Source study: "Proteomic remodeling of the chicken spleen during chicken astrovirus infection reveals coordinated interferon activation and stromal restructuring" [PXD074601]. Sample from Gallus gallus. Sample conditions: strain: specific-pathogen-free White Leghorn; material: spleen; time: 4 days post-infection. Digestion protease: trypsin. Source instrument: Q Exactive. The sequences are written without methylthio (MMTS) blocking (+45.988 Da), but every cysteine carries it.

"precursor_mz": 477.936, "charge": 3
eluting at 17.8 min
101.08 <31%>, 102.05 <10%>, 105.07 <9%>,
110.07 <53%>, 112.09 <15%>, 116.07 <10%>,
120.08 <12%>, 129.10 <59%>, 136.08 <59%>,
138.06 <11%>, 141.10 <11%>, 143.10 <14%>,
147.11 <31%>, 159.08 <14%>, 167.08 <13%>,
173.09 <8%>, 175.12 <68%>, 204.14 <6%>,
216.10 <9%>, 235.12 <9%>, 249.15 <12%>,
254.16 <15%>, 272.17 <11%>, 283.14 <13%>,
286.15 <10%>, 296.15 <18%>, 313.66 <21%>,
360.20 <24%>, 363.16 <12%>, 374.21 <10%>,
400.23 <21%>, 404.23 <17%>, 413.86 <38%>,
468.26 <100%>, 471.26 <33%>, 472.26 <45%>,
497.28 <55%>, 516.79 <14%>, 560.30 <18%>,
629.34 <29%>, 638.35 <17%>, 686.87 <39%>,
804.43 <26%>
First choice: RRPPQTAQPPQR (high)
Molecular formula: C60H102N24O17
Calculated monoisotopic mass: 1430.7855 Da
Explained intensity: 44%
Backbone bonds with an ion: 7 of 11
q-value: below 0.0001
Observed mass: 1430.786 Da
Stretches of unproven order: Q5-A7, P10-Q11
Peak annotations: 175.12 y1, 400.23 y3, 497.28 y4, 249.15 y4++, 560.30 y10++, 638.35 y11++, 254.16 b4++, 404.23 b7++, 468.26 b8++, 516.79 b9++, 629.34 b11++, 286.15 y2-NH3, 360.20 b6-NH3++, 472.26 p-NH3+++, 173.09 TA internal, 112.09 R-NH3 immonium